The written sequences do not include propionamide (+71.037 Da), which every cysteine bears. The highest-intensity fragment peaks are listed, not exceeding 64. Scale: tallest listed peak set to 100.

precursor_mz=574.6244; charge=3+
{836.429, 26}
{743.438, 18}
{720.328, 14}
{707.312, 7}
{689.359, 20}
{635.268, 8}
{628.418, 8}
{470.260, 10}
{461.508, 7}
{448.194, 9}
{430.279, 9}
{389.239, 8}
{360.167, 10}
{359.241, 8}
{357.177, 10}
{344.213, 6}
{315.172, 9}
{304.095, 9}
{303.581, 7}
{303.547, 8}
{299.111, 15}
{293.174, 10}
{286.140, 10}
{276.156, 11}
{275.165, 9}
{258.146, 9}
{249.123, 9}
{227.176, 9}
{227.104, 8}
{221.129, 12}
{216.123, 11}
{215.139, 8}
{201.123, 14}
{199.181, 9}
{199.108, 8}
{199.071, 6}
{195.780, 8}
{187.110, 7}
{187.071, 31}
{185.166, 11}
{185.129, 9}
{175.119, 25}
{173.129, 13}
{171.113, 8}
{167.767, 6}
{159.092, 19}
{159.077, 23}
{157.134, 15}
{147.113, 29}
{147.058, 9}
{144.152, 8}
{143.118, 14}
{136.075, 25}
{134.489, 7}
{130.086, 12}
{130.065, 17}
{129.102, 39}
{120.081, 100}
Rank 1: DAVALCELFNWLEK - very high
Modifications: only the fixed ones | Calculated monoisotopic mass: 1720.8494 Da | Precursor error: +1.1 ppm | Bond coverage: 9 of 13 | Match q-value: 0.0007 | Protein match: Xaa-Pro aminopeptidase 1 (XPNPEP1, Q1JPJ2) | Species: Bos taurus
Assignments: y1 = 147.113 | y2 = 276.156 | y3 = 389.239 | y5 = 689.359 | y6 = 836.429 | b2 = 187.071 | b3 = 286.140 | b4 = 357.177 | b5 = 470.260 | y1-H2O = 129.102 | y1-NH3 = 130.086 | a2 = 159.077 | a3 = 258.146 | imm. F = 120.081 | imm. W = 159.092

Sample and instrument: Biological source: Bos taurus. The sample: strain: German Holstein; material: kidney cortex and medulla; medium: total mixed ration, 15% crude protein. Proteolytic enzyme: trypsin. The peptides were measured on Q Exactive HF.